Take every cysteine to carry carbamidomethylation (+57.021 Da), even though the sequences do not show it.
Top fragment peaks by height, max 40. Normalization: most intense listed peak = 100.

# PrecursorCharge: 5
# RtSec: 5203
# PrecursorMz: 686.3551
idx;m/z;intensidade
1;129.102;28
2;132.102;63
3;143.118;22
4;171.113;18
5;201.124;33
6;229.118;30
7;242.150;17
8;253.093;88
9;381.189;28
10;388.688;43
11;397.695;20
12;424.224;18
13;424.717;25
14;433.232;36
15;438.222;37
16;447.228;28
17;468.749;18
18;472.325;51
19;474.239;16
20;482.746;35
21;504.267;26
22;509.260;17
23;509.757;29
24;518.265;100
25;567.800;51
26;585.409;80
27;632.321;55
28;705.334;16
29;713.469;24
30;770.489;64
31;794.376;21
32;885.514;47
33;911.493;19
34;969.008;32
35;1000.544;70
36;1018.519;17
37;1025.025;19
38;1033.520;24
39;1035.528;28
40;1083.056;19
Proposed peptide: DHKPTNTVAAVEVEN(deam)NKHVETLDDGQLRALL
Estimated confidence: favoured
Also possible: DHKPTNTVAAVEVENN(deam)KHVETLDDGQLRALL (outside chance)
Precursor neutral mass: 3426.739 Da
Fragment ions, assuming the first:
y1 132.102
internal-VA-CO 143.118
internal-VA 171.113
internal-TV 201.124
internal-VE 229.118
internal-QL 242.150
b2 253.093
b3 381.189
b7-H2O++ 388.688
b7++ 397.695
b8-H2O++ 438.222
b8++ 447.228
y4 472.325
b9-NH3++ 474.239
b9++ 482.746
b10-H2O++ 509.260
b10-NH3++ 509.757
b10++ 518.265
b11++ 567.800
y5 585.409
b12++ 632.321
y6 713.469
y7 770.489
b7 794.376
y8 885.514
y16++ 911.493
y17++ 969.008
y9 1000.544
y18-NH3++ 1025.025
b10 1035.528
y19++ 1083.056

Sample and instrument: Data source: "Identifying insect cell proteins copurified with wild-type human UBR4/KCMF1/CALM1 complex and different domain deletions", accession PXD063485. The sample was obtained from Trichoplusia ni. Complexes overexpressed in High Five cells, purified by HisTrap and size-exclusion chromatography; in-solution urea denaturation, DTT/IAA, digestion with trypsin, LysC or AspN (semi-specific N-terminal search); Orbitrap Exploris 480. Recorded for this sample: strain: High Five cells; material: purified recombinant human UBR4/KCMF1/CALM1 complex with copurified insect proteins; extract: HisTrap affinity and size-exclusion purification. Protein cleavage by Asp-N. For these measurements the instrument was Orbitrap Exploris 480 and fragmentation was done by HCD.